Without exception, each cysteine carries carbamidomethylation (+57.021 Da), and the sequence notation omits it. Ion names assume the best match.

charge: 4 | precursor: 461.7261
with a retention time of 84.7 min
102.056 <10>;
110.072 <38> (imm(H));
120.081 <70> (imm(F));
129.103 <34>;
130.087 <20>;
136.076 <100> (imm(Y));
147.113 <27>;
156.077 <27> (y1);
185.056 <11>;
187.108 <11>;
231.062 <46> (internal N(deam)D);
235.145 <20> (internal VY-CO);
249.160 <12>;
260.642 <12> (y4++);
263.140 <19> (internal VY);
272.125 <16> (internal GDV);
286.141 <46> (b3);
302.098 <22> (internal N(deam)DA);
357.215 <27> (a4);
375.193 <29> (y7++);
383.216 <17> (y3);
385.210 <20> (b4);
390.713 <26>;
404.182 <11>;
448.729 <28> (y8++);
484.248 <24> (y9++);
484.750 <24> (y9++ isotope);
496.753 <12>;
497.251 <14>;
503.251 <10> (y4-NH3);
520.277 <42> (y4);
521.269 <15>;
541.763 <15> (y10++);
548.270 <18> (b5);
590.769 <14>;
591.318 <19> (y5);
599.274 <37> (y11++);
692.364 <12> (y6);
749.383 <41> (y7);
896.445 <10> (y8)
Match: LGDVYVN(deam)DAFGTAHRAH
Match probability: 0.99
Mods: deamidation on N7 | Molecular formula: C81H118N24O26 | Mass error: +5.6 ppm | Matched intensity: 78%

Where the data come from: Sample: Homo sapiens. Recorded for this sample: method: Q Exactive, LC-MS/MS. The technique used to fragment the peptides was HCD.